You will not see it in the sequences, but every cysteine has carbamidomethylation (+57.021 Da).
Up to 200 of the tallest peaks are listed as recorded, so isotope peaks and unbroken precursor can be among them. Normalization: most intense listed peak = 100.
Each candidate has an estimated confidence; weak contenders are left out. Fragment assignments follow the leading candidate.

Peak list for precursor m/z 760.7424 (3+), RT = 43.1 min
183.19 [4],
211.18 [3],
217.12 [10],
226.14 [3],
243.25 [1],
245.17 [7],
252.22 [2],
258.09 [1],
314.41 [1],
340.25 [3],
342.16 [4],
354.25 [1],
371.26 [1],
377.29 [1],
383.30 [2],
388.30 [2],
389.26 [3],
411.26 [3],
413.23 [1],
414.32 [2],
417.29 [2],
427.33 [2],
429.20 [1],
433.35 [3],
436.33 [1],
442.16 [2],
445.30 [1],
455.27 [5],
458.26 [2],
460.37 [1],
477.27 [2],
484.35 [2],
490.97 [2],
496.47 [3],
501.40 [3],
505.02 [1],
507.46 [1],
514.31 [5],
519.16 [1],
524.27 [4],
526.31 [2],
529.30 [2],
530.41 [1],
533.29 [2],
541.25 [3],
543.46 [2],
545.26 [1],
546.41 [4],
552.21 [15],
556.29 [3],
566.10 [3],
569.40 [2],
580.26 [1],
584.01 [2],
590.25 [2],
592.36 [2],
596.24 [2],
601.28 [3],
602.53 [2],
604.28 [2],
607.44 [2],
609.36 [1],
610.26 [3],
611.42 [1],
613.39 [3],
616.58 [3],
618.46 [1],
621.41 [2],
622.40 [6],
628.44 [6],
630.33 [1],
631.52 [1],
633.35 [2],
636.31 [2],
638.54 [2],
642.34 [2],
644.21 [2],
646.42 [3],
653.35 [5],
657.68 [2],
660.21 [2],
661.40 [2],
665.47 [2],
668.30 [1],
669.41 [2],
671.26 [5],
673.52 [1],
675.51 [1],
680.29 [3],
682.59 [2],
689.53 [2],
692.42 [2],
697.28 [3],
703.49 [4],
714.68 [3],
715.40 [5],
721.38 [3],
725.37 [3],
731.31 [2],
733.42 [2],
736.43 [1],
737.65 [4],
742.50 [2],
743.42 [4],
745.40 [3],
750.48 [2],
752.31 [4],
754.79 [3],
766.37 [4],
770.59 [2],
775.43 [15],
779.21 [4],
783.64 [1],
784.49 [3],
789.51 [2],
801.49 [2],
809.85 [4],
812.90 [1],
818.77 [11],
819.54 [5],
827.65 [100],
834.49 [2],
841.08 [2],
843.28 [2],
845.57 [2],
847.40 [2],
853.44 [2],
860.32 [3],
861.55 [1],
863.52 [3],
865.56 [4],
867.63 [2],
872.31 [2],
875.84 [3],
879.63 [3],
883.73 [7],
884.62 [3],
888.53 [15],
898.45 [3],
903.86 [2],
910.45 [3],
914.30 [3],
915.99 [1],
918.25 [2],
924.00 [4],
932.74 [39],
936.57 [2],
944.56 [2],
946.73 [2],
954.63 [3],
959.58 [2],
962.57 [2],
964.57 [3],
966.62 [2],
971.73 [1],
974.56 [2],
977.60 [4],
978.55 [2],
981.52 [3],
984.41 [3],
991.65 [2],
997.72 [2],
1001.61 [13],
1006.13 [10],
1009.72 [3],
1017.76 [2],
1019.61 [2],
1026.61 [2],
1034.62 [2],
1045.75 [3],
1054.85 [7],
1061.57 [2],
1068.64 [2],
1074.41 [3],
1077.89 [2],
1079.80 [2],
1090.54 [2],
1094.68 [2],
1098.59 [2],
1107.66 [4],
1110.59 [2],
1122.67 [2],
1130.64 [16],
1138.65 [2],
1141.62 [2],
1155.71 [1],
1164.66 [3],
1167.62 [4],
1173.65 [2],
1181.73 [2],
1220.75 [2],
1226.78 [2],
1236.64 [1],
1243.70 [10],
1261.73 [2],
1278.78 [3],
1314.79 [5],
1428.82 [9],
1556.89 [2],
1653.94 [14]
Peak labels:
827.65,y14²⁺
932.74,y16²⁺
1130.64,y9
775.43,y6
552.21,y14³⁺
888.53,y7
1653.94,y14
1001.61,y8
818.77,y14-H2O²⁺ or b15-NH3²⁺
1243.70,y10
1006.13,y17²⁺
1428.82,y12
628.44,y5
1314.79,y11
252.22,b3-H2O
1556.89,y13
417.29,b4
834.49,b8-H2O
Likeliest peptide: ATPFPIPQNALEIIFNHTTR
Assignment confidence: almost certain
Modifications: none; Chemical formula: C105H162N28O29; Matched intensity: 39%; Stretches of unproven order: A1-P3, P5-I6, N16-R20

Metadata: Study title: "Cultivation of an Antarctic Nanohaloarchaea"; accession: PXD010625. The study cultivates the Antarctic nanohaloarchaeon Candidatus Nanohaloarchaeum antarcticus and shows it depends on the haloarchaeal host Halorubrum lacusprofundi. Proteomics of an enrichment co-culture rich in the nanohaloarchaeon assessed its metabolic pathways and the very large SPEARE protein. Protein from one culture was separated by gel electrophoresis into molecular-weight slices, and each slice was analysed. Recorded for this sample: run type: fraction series; organism: Candidatus Nanohaloarchaeum antarcticus with Halorubrum lacusprofundi (enrichment co-culture); material: cells (whole cell protein extract); extract: SDS-PAGE gel slice, in-gel trypsin digest; fraction: gel slice 52-95 kDa. Digestion protease: trypsin. Spectra from Orbitrap Fusion Lumos. Fragment masses are of low resolution, good to about 0.5 m/z.